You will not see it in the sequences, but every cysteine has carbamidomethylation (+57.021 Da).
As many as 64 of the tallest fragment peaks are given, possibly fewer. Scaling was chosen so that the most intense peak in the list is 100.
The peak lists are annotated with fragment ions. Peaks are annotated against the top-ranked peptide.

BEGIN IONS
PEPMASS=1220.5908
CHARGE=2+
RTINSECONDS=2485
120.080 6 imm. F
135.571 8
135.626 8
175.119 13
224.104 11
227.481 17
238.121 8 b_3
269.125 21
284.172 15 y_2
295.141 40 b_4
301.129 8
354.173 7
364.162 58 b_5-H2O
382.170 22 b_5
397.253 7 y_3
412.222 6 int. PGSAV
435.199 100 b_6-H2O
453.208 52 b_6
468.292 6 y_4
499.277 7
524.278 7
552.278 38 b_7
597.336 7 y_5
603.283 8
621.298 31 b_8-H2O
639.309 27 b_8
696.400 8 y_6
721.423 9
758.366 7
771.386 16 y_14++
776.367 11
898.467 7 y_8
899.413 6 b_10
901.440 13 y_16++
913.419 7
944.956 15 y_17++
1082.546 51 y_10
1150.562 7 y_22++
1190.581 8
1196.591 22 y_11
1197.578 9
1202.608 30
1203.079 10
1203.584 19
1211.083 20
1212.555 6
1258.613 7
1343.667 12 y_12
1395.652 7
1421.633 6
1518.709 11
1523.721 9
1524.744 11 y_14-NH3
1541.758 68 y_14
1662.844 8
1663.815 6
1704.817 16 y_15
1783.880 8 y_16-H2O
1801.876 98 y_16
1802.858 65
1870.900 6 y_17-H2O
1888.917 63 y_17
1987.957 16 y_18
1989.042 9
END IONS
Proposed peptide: [+26.0157]-GGPGSAVSPYPTFNPSSDVEALHK
Estimated probability: 90%
Also possible: none
Modifications: an acetaldehyde adduct on the N-terminus; Monoisotopic mass: 2439.1707 Da; Precursor error: -1.5 ppm; Share of listed intensity explained: 70%; Bond coverage: 18 of 23; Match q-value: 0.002; Measured neutral mass: 2439.167 Da

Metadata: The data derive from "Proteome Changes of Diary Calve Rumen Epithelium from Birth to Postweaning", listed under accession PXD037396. Organism: Bos taurus. Experimental condition: strain: Holstein; material: rumen epithelium. Enzyme: trypsin. Note that the data were acquired on Q Exactive HF with HCD fragmentation.